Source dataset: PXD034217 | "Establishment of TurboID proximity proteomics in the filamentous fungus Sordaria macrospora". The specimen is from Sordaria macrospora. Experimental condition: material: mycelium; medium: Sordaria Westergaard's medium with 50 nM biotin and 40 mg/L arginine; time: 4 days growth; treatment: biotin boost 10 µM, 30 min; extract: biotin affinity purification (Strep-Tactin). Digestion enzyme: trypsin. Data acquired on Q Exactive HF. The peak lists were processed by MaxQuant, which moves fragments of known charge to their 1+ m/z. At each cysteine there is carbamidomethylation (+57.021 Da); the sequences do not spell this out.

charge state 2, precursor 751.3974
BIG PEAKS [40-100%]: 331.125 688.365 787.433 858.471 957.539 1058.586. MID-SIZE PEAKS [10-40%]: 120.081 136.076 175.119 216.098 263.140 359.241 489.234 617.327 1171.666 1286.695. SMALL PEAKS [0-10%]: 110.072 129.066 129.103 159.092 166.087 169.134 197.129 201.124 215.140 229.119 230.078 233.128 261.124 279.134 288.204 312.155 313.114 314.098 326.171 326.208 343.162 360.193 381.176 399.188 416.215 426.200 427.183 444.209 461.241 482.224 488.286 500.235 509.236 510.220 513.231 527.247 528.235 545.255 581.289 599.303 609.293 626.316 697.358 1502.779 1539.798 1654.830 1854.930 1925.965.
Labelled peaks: 175.119 (y(1) +R), 288.204 (y(2) +I), 359.241 (y(3) +A), 488.286 (y(4) +E), 617.327 (y(5) +E), 688.365 (y(6) +A), 787.433 (y(7) +V), 858.471 (y(8) +A), 957.539 (y(9) +V), 1058.586 (y(10) +T), 1171.666 (y(11) +L), 1286.695 (y(12) +D), 216.098 (b(2) +TN), 331.125 (b(3) +D), 444.209 (b(4) +L), 545.255 (b(5) +T), 313.114 (b(3)-H2O), 314.098 (b(3)-NH3), 426.200 (b(4)-H2O), 427.183 (b(4)-NH3), 527.247 (b(5)-H2O), 528.235 (b(5)-NH3), 626.316 (b(6)-H2O), 697.358 (b(7)-H2O), 416.215 (a(4)), 197.129 (internal LT-H2O), 201.124 (internal TV), 215.140 (internal LT), 229.119 (internal DL), 230.078 (internal ND), 343.162 (internal NDL)
Peptide matches:
  TNDLTVAVAEEAIR 99%
PTMs: none | Chemical formula: C63H108N18O24 | Calculated monoisotopic mass: 1500.7784 Da | Intensity explained: 74% | Bonds covered: 12 of 13 | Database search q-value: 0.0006 | Order not shown by the fragments: T1-N2